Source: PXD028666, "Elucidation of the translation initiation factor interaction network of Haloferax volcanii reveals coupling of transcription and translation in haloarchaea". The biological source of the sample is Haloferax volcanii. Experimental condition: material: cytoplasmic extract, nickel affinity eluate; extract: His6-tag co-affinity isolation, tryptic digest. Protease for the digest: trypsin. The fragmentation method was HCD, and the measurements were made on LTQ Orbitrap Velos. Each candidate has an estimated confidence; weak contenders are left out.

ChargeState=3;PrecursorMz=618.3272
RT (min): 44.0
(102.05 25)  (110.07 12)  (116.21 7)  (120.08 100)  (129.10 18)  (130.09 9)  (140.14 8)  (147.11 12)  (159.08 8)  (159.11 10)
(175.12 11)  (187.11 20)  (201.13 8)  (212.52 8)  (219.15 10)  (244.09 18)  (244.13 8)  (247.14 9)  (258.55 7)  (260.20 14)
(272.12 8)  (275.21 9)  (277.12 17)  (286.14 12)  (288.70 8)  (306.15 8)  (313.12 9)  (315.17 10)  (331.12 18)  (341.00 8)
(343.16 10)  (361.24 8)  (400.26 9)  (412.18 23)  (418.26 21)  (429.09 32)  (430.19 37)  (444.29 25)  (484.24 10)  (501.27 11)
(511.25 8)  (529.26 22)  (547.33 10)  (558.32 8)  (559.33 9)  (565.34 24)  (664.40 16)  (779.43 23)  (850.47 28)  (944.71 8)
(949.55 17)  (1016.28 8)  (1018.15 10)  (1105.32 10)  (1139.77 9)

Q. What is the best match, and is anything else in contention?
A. VSAGDVVFEVADVFGTLK [very high]

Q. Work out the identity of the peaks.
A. 102.05 imm E; 120.08 imm F; 129.10 y1-H2O; 130.09 y1-NH3; 147.11 y1; 159.08 int. SA; 159.11 a2; 187.11 b2; 201.13 y4-NH3^2+; 219.15 int. VF-CO; 244.09 int. AGD; 247.14 int. VF; 260.20 y2; 272.12 int. GDV; 277.12 int. FE; 286.14 int. VAD; 306.15 int. FGT; 315.17 b4; 331.12 int. SAGD; 343.16 int. AGDV; 361.24 y3; 400.26 y4-H2O; 412.18 b5-H2O; 418.26 y4; 430.19 b5; 501.27 a6; 511.25 b6-H2O; 529.26 b6; 547.33 y5-H2O; 565.34 y5; 664.40 y6; 779.43 y7; 850.47 y8